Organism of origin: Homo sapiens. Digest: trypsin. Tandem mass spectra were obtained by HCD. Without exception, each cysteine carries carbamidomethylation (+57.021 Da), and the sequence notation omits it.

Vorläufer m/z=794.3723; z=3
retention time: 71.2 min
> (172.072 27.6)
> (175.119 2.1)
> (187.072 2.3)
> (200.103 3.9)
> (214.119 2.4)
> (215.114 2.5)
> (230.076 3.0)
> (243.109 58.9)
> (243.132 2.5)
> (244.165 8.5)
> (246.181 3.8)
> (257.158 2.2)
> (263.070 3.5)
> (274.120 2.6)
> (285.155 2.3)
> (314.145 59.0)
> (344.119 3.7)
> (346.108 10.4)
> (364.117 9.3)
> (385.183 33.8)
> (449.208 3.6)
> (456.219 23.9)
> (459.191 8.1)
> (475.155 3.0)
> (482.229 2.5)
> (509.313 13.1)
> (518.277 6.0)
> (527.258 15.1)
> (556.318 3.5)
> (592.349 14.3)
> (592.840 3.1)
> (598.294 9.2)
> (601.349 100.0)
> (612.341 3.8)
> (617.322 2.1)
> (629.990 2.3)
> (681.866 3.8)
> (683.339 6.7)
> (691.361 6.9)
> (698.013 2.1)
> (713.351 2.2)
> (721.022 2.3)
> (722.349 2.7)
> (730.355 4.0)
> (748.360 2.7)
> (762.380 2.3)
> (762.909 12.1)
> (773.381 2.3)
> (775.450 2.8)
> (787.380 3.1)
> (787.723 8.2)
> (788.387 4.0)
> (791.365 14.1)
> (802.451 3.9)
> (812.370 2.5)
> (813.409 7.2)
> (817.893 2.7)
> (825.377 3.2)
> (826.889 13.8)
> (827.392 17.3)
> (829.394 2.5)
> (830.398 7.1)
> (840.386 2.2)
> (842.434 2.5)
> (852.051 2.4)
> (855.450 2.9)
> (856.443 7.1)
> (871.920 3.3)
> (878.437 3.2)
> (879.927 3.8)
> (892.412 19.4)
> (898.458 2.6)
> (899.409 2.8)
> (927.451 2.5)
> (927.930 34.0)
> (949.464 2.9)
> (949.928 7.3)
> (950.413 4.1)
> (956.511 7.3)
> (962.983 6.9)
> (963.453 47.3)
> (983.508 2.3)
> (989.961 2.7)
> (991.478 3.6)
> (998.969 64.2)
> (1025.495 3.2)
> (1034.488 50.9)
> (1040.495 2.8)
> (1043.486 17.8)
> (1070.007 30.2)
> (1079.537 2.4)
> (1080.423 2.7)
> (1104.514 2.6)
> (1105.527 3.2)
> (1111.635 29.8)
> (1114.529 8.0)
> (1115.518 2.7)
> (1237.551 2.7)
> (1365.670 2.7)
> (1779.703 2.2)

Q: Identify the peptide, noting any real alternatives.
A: (carb)-GAAAAAAAMASETSGHQGYQGFRK
Est. probability: 0.99

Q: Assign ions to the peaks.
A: 855.450: y(7) | 983.508: y(8) | 1365.670: y(12) | 683.339: y(12) 2+ | 791.365: y(14) 2+ | 826.889: y(15) 2+ | 892.412: y(16) 2+ | 927.930: y(17) 2+ | 963.453: y(18) 2+ | 998.969: y(19) 2+ | 1034.488: y(20) 2+ | 1070.007: y(21) 2+ | 1105.527: y(22) 2+ | 172.072: b(2) | 243.109: b(3) | 314.145: b(4) | 385.183: b(5) | 456.219: b(6) | 527.258: b(7) | 598.294: b(8) | 817.893: y(15)-H2O 2+ | 989.961: y(19)-H2O 2+ | 215.114: a(3) | 214.119: AAA internal | 274.120: AAM internal | 285.155: AAAA internal | 827.392: y(15) 2+ iso1

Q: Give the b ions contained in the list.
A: b2, b3, b4, b5, b6, b7 and b8.